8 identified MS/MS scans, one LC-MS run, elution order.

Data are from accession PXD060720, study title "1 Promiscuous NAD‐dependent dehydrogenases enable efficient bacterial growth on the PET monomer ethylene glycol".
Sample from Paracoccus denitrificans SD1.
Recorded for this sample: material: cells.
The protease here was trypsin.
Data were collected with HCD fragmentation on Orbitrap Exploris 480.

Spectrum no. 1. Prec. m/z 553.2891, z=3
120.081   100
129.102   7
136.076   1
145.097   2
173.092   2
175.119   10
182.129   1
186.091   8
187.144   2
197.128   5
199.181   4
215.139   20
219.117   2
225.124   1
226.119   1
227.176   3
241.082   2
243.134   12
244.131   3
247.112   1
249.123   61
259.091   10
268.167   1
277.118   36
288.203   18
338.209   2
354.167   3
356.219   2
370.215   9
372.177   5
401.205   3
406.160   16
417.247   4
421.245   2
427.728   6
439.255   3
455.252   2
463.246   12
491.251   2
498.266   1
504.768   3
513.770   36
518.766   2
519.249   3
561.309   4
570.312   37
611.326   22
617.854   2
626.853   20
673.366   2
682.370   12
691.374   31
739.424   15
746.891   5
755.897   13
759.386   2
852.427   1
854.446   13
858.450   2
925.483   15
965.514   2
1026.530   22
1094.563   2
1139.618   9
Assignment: FEEILTADKGHEIR
Chance of being right: 99%
Source protein: L-aspartate--glyoxylate aminotransferase (bhcA, A1B8Z3)
Peak annotations: 120.081: F immonium | 145.097: internal TA-CO | 173.092: internal TA | 175.119: y1 | 187.144: internal LT-CO | 197.128: internal LT-H2O | 199.181: internal IL-CO | 215.139: internal LT | 225.124: internal EI-H2O | 227.176: internal IL | 241.082: internal EE-H2O | 243.134: internal EI | 244.131: internal DK | 249.123: a2 | 259.091: internal EE | 277.118: b2 | 288.203: y2 | 338.209: internal EIL-H2O | 354.167: internal EEI-H2O | 356.219: internal EIL | 370.215: y6(2+) | 372.177: internal EEI | 401.205: internal LTAD | 406.160: b3 | 417.247: y3 | 427.728: y7(2+) | 463.246: y8(2+) | 491.251: a4 | 504.768: y9-H2O(2+) | 513.770: y9(2+) | 519.249: b4 | 561.309: y10-H2O(2+) | 570.312: y10(2+) | 611.326: y5 | 617.854: y11-H2O(2+) | 626.853: y11(2+) | 682.370: y12-H2O(2+) | 691.374: y12(2+) | 739.424: y6 | 746.891: y13-H2O(2+) | 755.897: y13(2+) | 854.446: y7 | 925.483: y8 | 1026.530: y9 | 1139.618: y10

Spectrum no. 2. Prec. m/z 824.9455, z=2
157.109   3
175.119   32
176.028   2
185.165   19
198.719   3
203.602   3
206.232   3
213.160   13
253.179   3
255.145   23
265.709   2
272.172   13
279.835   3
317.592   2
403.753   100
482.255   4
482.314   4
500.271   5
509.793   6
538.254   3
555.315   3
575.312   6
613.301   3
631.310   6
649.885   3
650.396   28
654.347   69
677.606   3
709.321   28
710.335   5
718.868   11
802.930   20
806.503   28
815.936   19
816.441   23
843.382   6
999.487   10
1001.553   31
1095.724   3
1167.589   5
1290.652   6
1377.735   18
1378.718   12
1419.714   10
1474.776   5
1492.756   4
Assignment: VIEGTMPDRPAPLPR
Chance of being right: 99%
Source protein: LexA repressor (lexA, A1B3Z0)
Peak annotations: 157.109: y1-H2O | 175.119: y1 | 185.165: a2 | 213.160: b2 | 255.145: y2-NH3 | 272.172: y2 | 403.753: y7(2+) | 482.255: b5-H2O | 482.314: y4 | 500.271: b5 | 509.793: y9(2+) | 575.312: y10(2+) | 613.301: b6-H2O | 631.310: b6 | 650.396: y6 | 654.347: y12(2+) | 718.868: y13(2+) | 806.503: y7 | 815.936: precursor-H2O(2+) | 816.441: precursor-NH3(2+) | 843.382: b8 | 999.487: b9 | 1001.553: y9-NH3 | 1167.589: b11 | 1290.652: y12-NH3 | 1377.735: b13 | 1419.714: y13-NH3 | 1474.776: b14

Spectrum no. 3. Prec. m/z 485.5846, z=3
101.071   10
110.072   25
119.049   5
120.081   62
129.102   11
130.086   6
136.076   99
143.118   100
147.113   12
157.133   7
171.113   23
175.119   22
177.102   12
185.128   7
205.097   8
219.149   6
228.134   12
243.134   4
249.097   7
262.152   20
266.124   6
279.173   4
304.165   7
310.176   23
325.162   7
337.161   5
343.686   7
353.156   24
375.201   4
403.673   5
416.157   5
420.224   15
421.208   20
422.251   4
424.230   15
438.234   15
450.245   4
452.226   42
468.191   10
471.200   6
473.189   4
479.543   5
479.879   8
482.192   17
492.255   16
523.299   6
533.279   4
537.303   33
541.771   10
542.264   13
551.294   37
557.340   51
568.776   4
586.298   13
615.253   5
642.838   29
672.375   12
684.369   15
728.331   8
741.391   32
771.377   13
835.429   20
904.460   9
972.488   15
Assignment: SGAHVVYGFVQYK
Chance of being right: 99%
Source protein: Polyphosphate kinase (ppk, A1B1L3)
Peak annotations: 101.071: Q immonium | 110.072: H immonium | 120.081: F immonium | 129.102: y1-H2O | 130.086: y1-NH3 | 136.076: Y immonium | 147.113: y1 | 177.102: internal GF-CO | 205.097: internal GF | 228.134: internal VQ | 266.124: internal GAH | 304.165: internal GFV | 310.176: y2 | 325.162: a4 | 353.156: b4 | 375.201: internal FVQ | 420.224: y3-H2O | 421.208: y3-NH3 | 424.230: a5 | 438.234: y3 | 452.226: b5 | 523.299: a6 | 533.279: b6-H2O | 537.303: y4 | 551.294: b6 | 684.369: y5 | 741.391: y6 | 771.377: b8 | 904.460: y7

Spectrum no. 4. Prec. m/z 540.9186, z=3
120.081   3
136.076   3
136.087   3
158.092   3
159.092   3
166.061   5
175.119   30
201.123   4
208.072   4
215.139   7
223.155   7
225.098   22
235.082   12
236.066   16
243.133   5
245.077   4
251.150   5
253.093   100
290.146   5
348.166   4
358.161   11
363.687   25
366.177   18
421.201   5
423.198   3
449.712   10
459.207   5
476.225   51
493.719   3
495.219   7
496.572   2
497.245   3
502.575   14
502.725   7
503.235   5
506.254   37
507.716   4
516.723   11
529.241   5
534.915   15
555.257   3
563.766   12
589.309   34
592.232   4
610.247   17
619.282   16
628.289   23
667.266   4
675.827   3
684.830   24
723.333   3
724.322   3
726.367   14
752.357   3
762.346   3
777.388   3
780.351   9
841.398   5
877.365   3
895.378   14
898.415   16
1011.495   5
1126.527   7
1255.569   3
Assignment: DHIEDLGDHIWDR
Chance of being right: 99%
Source protein: YjbH domain-containing protein (Pden_4134, A1B9K4)
Peak annotations: 158.092: y1-NH3 | 159.092: W immonium | 175.119: y1 | 215.139: internal IE-CO | 223.155: internal HI-CO | 225.098: a2 | 235.082: b2-H2O | 243.133: internal IE | 245.077: internal ED | 251.150: internal HI | 253.093: b2 | 290.146: y2 | 348.166: b3-H2O | 358.161: internal IED | 363.687: y5(2+) | 366.177: b3 | 421.201: y6(2+) | 423.198: internal LGDH | 449.712: y7(2+) | 476.225: y3 | 495.219: b4 | 497.245: y8-H2O(2+) | 502.575: y12(3+) | 506.254: y8(2+) | 507.716: b9-H2O(2+) | 516.723: b9(2+) | 534.915: precursor-H2O(3+) | 555.257: y9-NH3(2+) | 563.766: y9(2+) | 589.309: y4 | 592.232: b5-H2O | 610.247: b5 | 619.282: y10-H2O(2+) | 628.289: y10(2+) | 675.827: y11-H2O(2+) | 684.830: y11(2+) | 723.333: b6 | 726.367: y5 | 752.357: a7 | 762.346: b7-H2O | 780.351: b7 | 841.398: y6 | 877.365: b8-H2O | 895.378: b8 | 898.415: y7 | 1011.495: y8 | 1126.527: y9 | 1255.569: y10

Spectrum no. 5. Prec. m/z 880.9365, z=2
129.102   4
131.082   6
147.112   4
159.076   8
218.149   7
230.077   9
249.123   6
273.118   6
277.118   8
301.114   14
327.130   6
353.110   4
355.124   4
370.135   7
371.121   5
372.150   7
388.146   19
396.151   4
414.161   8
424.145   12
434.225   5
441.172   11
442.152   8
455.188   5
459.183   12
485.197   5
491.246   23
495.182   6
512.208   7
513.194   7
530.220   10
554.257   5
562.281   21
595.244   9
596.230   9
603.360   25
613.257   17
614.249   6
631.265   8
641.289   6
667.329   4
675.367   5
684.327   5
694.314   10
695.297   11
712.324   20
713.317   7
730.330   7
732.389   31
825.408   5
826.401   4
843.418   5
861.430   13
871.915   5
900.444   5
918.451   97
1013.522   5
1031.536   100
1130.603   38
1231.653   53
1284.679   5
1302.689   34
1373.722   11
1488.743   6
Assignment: SANDAATVIGEGLAGSEAK
Chance of being right: 99%
Source protein: Serine-type D-Ala-D-Ala carboxypeptidase (Pden_1757, A1B2W0)
Peak annotations: 129.102: y1-H2O | 131.082: a2 | 147.112: y1 | 159.076: b2 | 218.149: y2 | 230.077: internal ND | 273.118: b3 | 301.114: internal AND | 370.135: b4-H2O | 371.121: b4-NH3 | 372.150: internal ANDA | 388.146: b4 | 434.225: y4 | 441.172: b5-H2O | 442.152: b5-NH3 | 459.183: b5 | 491.246: y5 | 512.208: b6-H2O | 513.194: b6-NH3 | 530.220: b6 | 562.281: y6 | 613.257: b7-H2O | 631.265: b7 | 675.367: y7 | 712.324: b8-H2O | 730.330: b8 | 732.389: y8 | 825.408: b9-H2O | 826.401: b9-NH3 | 843.418: b9 | 861.430: y9 | 900.444: b10 | 918.451: y10 | 1013.522: y11-H2O | 1031.536: y11 | 1130.603: y12 | 1231.653: y13 | 1284.679: y14-H2O | 1302.689: y14 | 1373.722: y15 | 1488.743: y16

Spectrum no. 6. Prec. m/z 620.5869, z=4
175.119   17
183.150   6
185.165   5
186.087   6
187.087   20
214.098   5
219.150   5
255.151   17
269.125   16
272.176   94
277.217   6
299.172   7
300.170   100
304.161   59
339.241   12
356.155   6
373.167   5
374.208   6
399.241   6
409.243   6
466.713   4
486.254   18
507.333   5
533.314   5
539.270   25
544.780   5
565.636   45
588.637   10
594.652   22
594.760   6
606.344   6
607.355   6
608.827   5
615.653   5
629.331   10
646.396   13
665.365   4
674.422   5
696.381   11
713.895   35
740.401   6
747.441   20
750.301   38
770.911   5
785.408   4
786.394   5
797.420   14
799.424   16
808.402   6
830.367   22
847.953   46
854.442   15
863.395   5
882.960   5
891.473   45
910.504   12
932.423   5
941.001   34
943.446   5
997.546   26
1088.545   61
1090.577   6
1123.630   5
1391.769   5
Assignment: IWWLVSPGNPLKPHGPAPLDER
Chance of being right: 99%
Source protein: Probable nicotinate-nucleotide adenylyltransferase (nadD, A1B1M9)
Peak annotations: 175.119: y1 | 269.125: internal PGN | 272.176: a2 | 300.170: b2 | 304.161: y2 | 339.241: internal PLK | 356.155: internal SPGN | 373.167: internal WW | 399.241: internal WLV | 486.254: b3 | 544.780: y10(2+) | 565.636: y16(3+) | 594.652: y17(3+) | 607.355: internal PGNPLK | 608.827: y11(2+) | 629.331: y5 | 665.365: y12(2+) | 713.895: y13(2+) | 770.911: y14(2+) | 797.420: y7 | 799.424: y15(2+) | 847.953: y16(2+) | 854.442: y8 | 882.960: y17-NH3(2+) | 891.473: y17(2+) | 941.001: y18(2+) | 997.546: y19(2+) | 1088.545: y10 | 1090.577: y20(2+) | 1391.769: b12

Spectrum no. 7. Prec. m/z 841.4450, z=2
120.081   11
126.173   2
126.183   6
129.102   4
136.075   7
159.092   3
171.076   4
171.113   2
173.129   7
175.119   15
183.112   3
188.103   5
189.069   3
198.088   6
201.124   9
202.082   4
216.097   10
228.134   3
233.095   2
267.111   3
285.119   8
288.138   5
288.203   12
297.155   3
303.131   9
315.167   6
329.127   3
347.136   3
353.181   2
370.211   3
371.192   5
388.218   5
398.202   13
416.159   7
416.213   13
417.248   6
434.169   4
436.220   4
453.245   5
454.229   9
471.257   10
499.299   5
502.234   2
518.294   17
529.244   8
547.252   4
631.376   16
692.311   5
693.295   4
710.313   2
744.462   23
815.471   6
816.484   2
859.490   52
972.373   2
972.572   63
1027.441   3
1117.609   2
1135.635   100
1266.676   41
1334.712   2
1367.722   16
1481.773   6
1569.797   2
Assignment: LSNTMYIDLLTELR
Chance of being right: 99%
Source protein: Small ribosomal subunit protein bS1 (Pden_4458, A1BAH8)
Peak annotations: 136.075: Y immonium | 173.129: a2 | 175.119: y1 | 183.112: b2-H2O | 188.103: internal NT-CO | 198.088: internal NT-H2O | 201.124: b2 | 202.082: internal SN | 216.097: internal NT | 233.095: internal TM | 285.119: internal SNT-H2O | 288.203: y2 | 297.155: b3-H2O | 303.131: internal SNT | 315.167: b3 | 329.127: internal NTM-H2O | 347.136: internal NTM | 388.218: a4 | 398.202: b4-H2O | 416.213: b4 | 417.248: y3 | 434.169: internal SNTM | 518.294: y4 | 529.244: b5-H2O | 547.252: b5 | 631.376: y5 | 692.311: b6-H2O | 693.295: b6-NH3 | 710.313: b6 | 744.462: y6 | 859.490: y7 | 972.572: y8 | 1135.635: y9 | 1266.676: y10 | 1367.722: y11 | 1481.773: y12

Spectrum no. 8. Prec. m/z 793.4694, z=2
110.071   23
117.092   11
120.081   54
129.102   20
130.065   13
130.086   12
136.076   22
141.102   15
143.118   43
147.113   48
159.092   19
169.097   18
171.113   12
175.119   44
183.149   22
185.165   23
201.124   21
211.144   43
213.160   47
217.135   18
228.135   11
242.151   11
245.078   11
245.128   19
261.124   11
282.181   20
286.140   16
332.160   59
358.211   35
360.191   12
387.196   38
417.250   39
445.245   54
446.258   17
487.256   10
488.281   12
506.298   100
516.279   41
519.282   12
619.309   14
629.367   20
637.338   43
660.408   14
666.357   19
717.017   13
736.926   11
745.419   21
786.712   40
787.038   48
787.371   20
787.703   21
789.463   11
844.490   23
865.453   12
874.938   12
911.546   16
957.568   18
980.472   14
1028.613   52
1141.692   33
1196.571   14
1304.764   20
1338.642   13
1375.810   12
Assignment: IPAYLAIVLWDIAK
Chance of being right: 99%
Source protein: Multisubunit potassium/proton antiporter, PhaE subunit (Pden_0700, A1AZW8)
Peak annotations: 129.102: y1-H2O | 130.086: y1-NH3 | 136.076: Y immonium | 147.113: y1 | 159.092: W immonium | 183.149: a2 | 201.124: y2-NH3 | 211.144: b2 | 282.181: b3 | 332.160: internal PAY | 417.250: a4 | 445.245: b4 | 446.258: y4 | 506.298: y9-NH3(2+) | 516.279: internal PAYLA | 629.367: b6 | 736.926: y13(2+) | 745.419: y6 | 844.490: y7 | 957.568: y8 | 1028.613: y9 | 1141.692: y10 | 1304.764: y11 | 1375.810: y12